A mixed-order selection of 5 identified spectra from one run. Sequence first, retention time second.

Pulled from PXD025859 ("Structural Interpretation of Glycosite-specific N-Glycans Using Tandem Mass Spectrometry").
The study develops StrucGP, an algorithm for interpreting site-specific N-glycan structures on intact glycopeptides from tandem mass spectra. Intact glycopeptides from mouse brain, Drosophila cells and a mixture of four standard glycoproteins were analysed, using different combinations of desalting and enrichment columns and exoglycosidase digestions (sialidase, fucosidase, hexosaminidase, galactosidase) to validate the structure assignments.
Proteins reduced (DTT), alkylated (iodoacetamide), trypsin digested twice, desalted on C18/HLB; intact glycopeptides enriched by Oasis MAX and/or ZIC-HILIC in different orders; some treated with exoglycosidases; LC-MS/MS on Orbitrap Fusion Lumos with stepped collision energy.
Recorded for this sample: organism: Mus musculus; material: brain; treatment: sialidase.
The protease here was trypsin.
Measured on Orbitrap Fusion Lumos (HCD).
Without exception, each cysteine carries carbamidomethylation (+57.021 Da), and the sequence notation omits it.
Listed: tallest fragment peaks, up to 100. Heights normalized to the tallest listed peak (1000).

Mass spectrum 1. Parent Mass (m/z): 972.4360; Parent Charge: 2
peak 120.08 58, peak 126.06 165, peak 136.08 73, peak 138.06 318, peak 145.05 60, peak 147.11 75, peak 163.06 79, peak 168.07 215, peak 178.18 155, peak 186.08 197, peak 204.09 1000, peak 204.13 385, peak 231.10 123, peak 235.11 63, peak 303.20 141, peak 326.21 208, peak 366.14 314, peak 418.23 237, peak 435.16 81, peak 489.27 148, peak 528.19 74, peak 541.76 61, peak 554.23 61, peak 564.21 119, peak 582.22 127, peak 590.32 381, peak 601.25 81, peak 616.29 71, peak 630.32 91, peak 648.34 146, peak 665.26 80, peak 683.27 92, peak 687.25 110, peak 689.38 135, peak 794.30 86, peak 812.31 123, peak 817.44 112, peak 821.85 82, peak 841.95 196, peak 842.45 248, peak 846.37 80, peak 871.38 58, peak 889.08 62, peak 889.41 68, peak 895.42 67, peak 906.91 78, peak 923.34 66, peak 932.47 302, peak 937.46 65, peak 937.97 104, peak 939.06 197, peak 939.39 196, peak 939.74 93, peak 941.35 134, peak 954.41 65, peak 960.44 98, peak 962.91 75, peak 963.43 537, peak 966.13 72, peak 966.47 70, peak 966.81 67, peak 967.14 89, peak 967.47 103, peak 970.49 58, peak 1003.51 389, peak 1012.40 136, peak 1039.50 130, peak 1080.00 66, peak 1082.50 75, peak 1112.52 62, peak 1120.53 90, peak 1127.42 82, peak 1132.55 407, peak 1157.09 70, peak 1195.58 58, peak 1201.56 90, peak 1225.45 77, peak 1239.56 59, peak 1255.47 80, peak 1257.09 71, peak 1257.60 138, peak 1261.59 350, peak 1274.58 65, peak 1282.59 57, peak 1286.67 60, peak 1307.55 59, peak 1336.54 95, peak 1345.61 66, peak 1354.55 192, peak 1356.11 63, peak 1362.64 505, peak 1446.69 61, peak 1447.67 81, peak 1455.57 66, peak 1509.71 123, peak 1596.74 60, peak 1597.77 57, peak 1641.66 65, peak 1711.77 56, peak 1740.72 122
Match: MTDSFTEQ[Deamidated]ADQVTADVGK - 99%
Ion assignments: 963.43: precursor-H2O++ | 1362.64: y13+ | 1132.55: y11+ | 1003.51: y10+ | 204.13: y2+ | 590.32: y6+ | 1261.59: y12+ | 932.47: y9+ | 418.23: y4+ | 1354.55: b12+ | 489.27: y5+ | 303.20: y3+ | 1012.40: b9+ | 689.38: y7+ | 941.35: b8+ | 582.22: b5+ | 1509.71: y14+ | 231.10: internal-TE | 812.31: b7+ | 1740.72: b16+ | 564.21: b5-H2O+ | 817.44: y8+ | 1336.54: b12-H2O+ | 683.27: b6+ | 794.30: b7-H2O+ | 1127.42: b10+ | 435.16: b4+ | 665.26: b6-H2O+ | 1255.47: b11+ | 906.91: y17++ | 147.11: y1+ | 923.34: b8-H2O+ | 1345.61: y13-NH3+ | 1641.66: b15+ | 235.11: internal-SF | 554.23: a5+ | 1596.74: y15+ | 120.08: immonium F | 1711.77: y16+
Recorded at 71.6 min

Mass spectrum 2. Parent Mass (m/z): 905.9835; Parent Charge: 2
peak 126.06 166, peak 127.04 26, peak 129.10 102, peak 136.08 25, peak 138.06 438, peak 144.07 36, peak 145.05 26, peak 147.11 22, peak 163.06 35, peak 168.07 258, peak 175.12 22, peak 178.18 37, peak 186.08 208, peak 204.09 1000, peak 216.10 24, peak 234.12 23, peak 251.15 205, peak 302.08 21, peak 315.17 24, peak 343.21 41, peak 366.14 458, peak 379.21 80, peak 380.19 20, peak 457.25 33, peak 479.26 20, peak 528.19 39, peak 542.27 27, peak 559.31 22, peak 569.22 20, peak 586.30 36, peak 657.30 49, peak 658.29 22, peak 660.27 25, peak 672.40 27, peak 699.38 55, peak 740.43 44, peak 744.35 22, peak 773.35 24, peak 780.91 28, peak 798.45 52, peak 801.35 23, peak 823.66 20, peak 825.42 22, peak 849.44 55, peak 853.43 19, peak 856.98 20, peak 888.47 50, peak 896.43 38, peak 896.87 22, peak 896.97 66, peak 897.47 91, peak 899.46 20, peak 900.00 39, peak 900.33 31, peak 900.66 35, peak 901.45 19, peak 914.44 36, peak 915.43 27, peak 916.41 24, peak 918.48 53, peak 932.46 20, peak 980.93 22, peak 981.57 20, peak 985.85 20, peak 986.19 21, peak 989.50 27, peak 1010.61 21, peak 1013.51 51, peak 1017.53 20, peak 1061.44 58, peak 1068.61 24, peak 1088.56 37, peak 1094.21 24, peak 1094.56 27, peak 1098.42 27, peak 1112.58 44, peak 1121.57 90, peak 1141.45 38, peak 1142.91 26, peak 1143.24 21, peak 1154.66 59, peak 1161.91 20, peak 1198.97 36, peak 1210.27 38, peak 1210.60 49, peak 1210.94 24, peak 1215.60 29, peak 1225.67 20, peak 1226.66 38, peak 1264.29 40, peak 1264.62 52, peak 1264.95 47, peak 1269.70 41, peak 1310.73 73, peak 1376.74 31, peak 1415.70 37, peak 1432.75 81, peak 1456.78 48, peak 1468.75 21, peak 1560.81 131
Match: LHQYDGSIVVIQ[Deamidated]NPAR - 98%
Ion assignments: 251.15: b2+ | 1560.81: y14+ | 897.47: precursor-NH3++ | 1432.75: y13+ | 379.21: b3+ | 896.97: precursor-H2O++ | 1154.66: y11+ | 849.44: y15++ | 699.38: y6+ | 798.45: y7+ | 1013.51: b9+ | 657.30: b5+ | 1112.58: b10+ | 1269.70: y12+ | 343.21: y3+ | 896.43: b8-H2O+ | 586.30: y5+ | 914.44: b8+ | 457.25: y4+ | 780.91: y14++ | 542.27: b4+ | 136.08: immonium Y | 801.35: b7+ | 175.12: y1+ | 1468.75: b13+ | 1010.61: y9+ | 1225.67: b11+
Recorded at 55.8 min

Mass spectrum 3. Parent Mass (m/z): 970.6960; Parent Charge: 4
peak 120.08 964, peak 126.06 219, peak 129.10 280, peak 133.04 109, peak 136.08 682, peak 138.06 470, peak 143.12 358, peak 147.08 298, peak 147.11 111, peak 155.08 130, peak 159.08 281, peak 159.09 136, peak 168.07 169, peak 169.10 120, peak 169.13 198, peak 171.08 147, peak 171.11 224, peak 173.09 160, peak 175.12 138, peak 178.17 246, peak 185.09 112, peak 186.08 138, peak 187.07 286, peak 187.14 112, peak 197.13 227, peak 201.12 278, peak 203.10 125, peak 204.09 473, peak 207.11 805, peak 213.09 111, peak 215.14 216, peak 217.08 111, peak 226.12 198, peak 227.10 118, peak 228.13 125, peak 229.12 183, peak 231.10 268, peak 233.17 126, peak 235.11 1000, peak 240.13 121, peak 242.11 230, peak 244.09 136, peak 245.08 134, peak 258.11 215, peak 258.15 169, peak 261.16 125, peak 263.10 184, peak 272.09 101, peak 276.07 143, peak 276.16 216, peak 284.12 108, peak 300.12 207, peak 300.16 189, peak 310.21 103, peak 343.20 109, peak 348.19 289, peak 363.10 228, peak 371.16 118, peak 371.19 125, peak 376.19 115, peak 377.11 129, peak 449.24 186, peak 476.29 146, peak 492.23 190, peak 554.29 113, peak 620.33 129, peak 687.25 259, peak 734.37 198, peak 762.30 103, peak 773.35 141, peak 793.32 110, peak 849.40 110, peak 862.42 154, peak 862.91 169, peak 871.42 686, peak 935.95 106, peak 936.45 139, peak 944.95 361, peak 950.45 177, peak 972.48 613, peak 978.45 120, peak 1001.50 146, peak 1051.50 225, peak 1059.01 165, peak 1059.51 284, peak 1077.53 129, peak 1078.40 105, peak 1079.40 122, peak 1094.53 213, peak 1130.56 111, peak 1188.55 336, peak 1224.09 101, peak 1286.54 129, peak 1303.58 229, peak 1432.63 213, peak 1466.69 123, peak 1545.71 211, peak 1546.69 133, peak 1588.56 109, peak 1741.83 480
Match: AYITCDSFSSATESTAAN[Deamidated]IFPVLEDHTSENKTDEK - 98%
Ion assignments: 235.11: b2+ | 120.08: immonium F | 207.11: a2+ | 871.42: y15++ | 136.08: immonium Y | 1741.83: y15+ | 944.95: y16++ | 1188.55: y10+ | 348.19: b3+ | 187.07: internal-AN[Deamidated] | 1059.51: y18++ isotope | 159.08: internal-SA | 129.10: y1-H2O+ | 201.12: internal-N[Deamidated]I-CO | 231.10: internal-TE | 1303.58: y11+ | 363.10: internal-CDS | 197.13: internal-PV | 1051.50: y9+ | 276.16: y2+ | 215.14: internal-IT | 258.11: internal-AAN[Deamidated] | 1094.53: y19++ | 1432.63: y12+ | 1545.71: y13+ | 169.13: internal-PV-CO | 734.37: y6+ | 492.23: y4+ | 300.16: internal-AN[Deamidated]I | 449.24: b4+ | 229.12: internal-N[Deamidated]I | 950.45: y8+ | 862.91: y15-NH3++ | 258.15: y2-H2O+ | 1059.01: y18++ | 173.09: internal-AT | 862.42: y15-H2O++ | 1001.50: y17++ | 276.07: internal-CD | 773.35: y13++ | 936.45: y16-NH3++ | 244.09: internal-EN | 245.08: internal-ED | 155.08: internal-AT-H2O | 620.33: y5+ | 1286.54: b12-H2O+ | 377.11: internal-TCD | 233.17: internal-IF-CO | 371.19: internal-AAN[Deamidated]I | 203.10: internal-TE-CO | 261.16: internal-IF | 376.19: internal-N[Deamidated]IF | 554.29: internal-PVLED | 187.14: internal-IT-CO | 147.11: y1+ | 217.08: internal-ES | 213.09: internal-TE-H2O | 793.32: b7-H2O+ | 133.04: immonium C(cam) | 935.95: y16-H2O++ | 310.21: internal-PVL | 1224.09: y22++
Recorded at 83.1 min

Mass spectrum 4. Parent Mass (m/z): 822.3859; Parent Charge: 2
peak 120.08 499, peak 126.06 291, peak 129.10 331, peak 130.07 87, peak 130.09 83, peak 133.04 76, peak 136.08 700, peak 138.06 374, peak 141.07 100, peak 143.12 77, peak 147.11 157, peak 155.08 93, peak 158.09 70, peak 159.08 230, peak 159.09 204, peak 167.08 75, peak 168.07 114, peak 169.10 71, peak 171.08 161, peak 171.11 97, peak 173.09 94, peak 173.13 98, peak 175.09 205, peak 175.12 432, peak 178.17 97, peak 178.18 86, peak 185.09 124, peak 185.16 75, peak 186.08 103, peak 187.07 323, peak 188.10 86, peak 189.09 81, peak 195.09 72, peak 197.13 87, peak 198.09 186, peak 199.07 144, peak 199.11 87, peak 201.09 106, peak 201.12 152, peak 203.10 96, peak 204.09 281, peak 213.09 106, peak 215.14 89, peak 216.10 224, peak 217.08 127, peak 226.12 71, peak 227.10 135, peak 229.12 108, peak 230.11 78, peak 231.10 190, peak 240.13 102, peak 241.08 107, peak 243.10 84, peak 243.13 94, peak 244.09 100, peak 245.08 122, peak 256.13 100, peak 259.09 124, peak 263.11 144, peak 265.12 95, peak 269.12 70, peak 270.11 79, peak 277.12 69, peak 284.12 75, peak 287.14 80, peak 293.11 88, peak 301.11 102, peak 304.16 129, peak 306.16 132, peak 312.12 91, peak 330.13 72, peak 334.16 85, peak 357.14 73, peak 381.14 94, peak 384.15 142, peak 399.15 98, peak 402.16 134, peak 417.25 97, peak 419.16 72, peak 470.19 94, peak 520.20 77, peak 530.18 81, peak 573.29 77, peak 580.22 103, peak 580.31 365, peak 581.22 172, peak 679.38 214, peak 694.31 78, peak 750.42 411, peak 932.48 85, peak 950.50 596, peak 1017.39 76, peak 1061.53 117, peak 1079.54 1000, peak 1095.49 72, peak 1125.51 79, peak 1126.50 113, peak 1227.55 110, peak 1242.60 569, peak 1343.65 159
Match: GQ[Deamidated]NTYEEAAVYIQ[Deamidated]R - 98%
Ion assignments: 1079.54: y9+ | 136.08: immonium Y | 950.50: y8+ | 1242.60: y10+ | 175.12: y1+ | 750.42: y6+ | 580.31: y4+ | 187.07: b2+ | 159.08: a2+ | 679.38: y5+ | 1343.65: y11+ | 384.15: b4-H2O+ | 402.16: b4+ | 304.16: y2+ | 1061.53: y9-H2O+ | 301.11: b3+ | 417.25: y3+ | 312.12: internal-EEA-H2O | 932.48: y8-H2O+ | 287.14: y2-NH3+ | 330.13: internal-EEA | 158.09: y1-NH3+
Recorded at 64.6 min

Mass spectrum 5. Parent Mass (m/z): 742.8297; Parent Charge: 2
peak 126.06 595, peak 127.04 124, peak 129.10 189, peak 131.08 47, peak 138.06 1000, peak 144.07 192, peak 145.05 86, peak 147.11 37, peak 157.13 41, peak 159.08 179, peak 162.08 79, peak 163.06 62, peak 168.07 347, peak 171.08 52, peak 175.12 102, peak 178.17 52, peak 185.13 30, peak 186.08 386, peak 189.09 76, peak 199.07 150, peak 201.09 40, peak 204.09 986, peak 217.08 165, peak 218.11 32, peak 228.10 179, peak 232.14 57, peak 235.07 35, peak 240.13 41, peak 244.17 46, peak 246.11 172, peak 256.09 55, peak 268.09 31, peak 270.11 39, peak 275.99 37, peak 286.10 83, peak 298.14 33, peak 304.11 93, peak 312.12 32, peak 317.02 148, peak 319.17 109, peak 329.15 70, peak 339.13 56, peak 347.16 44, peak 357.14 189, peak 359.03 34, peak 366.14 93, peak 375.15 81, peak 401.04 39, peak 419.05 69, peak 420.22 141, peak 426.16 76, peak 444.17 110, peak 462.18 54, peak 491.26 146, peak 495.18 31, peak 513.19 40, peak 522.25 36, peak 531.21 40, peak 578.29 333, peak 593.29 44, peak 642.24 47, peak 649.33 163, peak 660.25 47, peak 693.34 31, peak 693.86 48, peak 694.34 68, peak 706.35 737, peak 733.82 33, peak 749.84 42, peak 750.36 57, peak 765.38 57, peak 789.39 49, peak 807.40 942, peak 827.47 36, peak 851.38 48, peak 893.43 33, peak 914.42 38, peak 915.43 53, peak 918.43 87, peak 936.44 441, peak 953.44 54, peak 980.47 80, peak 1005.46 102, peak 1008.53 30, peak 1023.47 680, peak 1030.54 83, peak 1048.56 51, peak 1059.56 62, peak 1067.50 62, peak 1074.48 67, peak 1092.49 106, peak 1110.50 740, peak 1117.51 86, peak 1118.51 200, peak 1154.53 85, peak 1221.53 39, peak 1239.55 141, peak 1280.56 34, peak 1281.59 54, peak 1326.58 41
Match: TGSESSQ[Deamidated]TGASATSGR - 99%
Ion assignments: 807.40: y9+ | 1110.50: y12+ | 706.35: y8+ | 1023.47: y11+ | 936.44: y10+ | 578.29: y6+ | 357.14: b4-H2O+ | 159.08: b2+ | 228.10: b3-H2O+ | 246.11: b3+ | 217.08: internal-SE | 649.33: y7+ | 199.07: internal-SE-H2O | 491.26: y5+ | 1239.55: y13+ | 420.22: y4+ | 444.17: b5-H2O+ | 319.17: y3+ | 1092.49: y12-H2O+ | 175.12: y1+ | 1005.46: y11-H2O+ | 304.11: internal-SES | 918.43: y10-H2O+ | 286.10: internal-SES-H2O | 375.15: b4+ | 189.09: internal-TS | 232.14: y2+ | 462.18: b5+ | 171.08: internal-TS-H2O | 789.39: y9-H2O+ | 660.25: b7-H2O+ | 131.08: a2+ | 347.16: a4+ | 1326.58: y14+ | 531.21: b6-H2O+ | 1221.53: y13-H2O+ | 733.82: precursor-H2O++ | 218.11: a3+
Recorded at 19.9 min